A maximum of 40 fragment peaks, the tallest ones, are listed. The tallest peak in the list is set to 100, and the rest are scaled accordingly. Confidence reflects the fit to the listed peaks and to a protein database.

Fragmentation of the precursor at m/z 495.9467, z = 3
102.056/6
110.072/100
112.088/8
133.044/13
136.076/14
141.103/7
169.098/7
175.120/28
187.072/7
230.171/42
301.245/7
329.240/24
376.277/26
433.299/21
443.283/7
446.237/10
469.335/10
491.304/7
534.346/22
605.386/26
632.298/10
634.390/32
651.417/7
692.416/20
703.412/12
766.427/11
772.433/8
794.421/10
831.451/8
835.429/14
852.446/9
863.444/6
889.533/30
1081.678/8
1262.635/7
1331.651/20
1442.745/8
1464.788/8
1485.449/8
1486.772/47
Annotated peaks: 110.072 -> imm. H, 133.044 -> imm. C(cam), 141.103 -> internal-PA-CO, 169.098 -> internal-PA, 230.171 -> intact tag, 301.245 -> a1, 329.240 -> b1, 376.277 -> y1, 433.299 -> y2, 469.335 -> a3, 534.346 -> y3, 605.386 -> y4, 634.390 -> b4, 692.416 -> y5, 766.427 -> a5, 794.421 -> b5, 835.429 -> y6-NH3, 852.446 -> y6, 863.444 -> b6-H2O
Proposed peptide: (tmt)-VPAHC(cam)SATGK(tmt) (very strong)
Share of listed intensity explained: 60%
Taxon: Cupriavidus necator
Residues whose order the peaks leave open: P2-H4

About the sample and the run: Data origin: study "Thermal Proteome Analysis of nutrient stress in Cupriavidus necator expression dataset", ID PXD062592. This sample is of Cupriavidus necator H16 origin. Recorded for this sample: strain: H16; material: cells. Digestion enzyme: trypsin. Acquired on Q Exactive. Multiply charged fragments may be listed at their singly charged m/z, since the data were charge-deconvoluted.